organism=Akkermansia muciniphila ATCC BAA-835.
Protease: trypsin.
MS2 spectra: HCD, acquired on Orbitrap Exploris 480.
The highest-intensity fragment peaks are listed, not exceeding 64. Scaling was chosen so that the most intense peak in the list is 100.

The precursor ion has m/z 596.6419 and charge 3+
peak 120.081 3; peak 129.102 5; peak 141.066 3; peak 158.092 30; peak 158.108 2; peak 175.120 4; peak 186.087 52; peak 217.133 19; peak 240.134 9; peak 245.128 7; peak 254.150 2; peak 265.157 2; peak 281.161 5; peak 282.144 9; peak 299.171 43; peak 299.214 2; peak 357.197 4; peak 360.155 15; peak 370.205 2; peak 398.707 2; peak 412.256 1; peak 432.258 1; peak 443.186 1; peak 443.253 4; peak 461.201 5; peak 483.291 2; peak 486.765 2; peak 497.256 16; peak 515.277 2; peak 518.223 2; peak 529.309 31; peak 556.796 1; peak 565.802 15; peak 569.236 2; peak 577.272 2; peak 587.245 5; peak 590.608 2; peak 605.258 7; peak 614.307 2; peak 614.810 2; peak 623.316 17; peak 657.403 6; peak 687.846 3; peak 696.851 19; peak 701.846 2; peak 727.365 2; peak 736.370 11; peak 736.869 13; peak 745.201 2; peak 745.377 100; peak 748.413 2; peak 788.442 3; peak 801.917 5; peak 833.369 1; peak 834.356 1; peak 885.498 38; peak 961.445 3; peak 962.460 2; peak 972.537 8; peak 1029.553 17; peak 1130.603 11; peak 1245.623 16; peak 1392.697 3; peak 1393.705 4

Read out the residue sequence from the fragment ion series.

Given a precursor m/z of 596.6419 and a charge of 3+, the neutral mass equals 1786.904 Da.

Series: y; read from: C-terminus; start: water plus a proton (19.018):
y1 175.120: +156.102 = R
y 432.258: +257.138 = a gap that fits E + K, or R + T (order open)
y 529.309: +97.051 = P
y 657.403: +128.094 = K
y 788.442: +131.039 = M
y 885.498: +97.056 = P
y 972.537: +87.039 = S
y 1029.553: +57.016 = G
y 1130.603: +101.050 = T
y 1245.623: +115.020 = D
y 1392.697: +147.074 = F
Delta (MH+ - last y): 395.21 = an open gap

b ladder, read from the N-terminal end, beginning with a proton (1.007):
b2 186.087: +185.080 = a gap that fits A + N, or G + Q (order open)
b3 299.171: +113.084 = L/I

The complement of y 1392.697 lies 97.05 from b 299.171: P

Sequence with mass gaps: [185.080 Da]LPFDTGSPMKP[257.138 Da]R. Mass does not tell L from I, so L stands for either.

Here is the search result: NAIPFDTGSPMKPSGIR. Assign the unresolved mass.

- NA: calculated 185.080, observed 185.080
- SGI: calculated 257.138, observed 257.138
The peptide's calculated mass is 1786.904 Da.

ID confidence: confident, 99%
Peak identities:
120.081,imm. F
158.092,a2
175.120,y1
186.087,b2
217.133,int. PF-CO
245.128,int. PF
265.157,y5^2+
281.161,b3-H2O
282.144,b3-NH3
299.171,b3
357.197,int. PMK
360.155,int. PFD
432.258,y4
443.253,y8^2+
461.201,int. PFDT
486.765,y9^2+
497.256,y14^3+
515.277,y10^2+
518.223,int. PFDTG
529.309,y5
556.796,y11-H2O^2+
565.802,y11^2+
605.258,int. PFDTGS
614.307,y12-H2O^2+
614.810,y12-NH3^2+
623.316,y12^2+
657.403,y6
687.846,y13-H2O^2+
696.851,y13^2+
736.370,y14-H2O^2+
736.869,y14-NH3^2+
745.377,y14^2+
788.442,y7
801.917,y15^2+
885.498,y8
972.537,y9
1029.553,y10
1130.603,y11
1245.623,y12
1392.697,y13
1393.705,y13 iso1